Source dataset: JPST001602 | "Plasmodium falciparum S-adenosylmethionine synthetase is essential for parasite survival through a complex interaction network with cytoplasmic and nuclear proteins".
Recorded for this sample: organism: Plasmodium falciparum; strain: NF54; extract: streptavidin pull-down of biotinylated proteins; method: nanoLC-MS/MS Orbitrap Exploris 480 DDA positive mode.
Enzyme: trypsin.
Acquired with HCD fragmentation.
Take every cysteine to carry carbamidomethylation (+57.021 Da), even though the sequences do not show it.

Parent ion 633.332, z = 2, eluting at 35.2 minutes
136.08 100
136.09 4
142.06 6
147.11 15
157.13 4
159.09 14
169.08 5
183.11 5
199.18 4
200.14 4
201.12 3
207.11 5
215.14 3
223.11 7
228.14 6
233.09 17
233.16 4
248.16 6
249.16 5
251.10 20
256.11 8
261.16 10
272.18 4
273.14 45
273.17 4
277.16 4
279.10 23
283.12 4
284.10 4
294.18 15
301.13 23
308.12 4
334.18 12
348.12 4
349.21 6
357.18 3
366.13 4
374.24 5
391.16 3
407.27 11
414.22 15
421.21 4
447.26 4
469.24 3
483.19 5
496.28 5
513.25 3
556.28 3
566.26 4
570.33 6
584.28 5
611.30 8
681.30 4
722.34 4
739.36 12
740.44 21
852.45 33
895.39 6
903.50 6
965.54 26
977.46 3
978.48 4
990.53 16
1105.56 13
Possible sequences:
  NWIIQDFTTK: very strong, 99%
Chemical formula: C59H88N14O17
Calculated monoisotopic mass: 1264.6452 Da
Explained intensity: 34%
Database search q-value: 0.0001
Peak labels:
m/z 147.11: y1
m/z 248.16: y2
m/z 349.21: y3
m/z 496.28: y4
m/z 611.30: y5
m/z 739.36: y6
m/z 852.45: y7
m/z 965.54: y8
m/z 301.13: b2
m/z 414.22: b3
m/z 283.12: b2-H2O
m/z 284.10: b2-NH3
m/z 273.14: a2
m/z 357.18: internal IQD
m/z 391.16: internal QDF
m/z 159.09: immonium W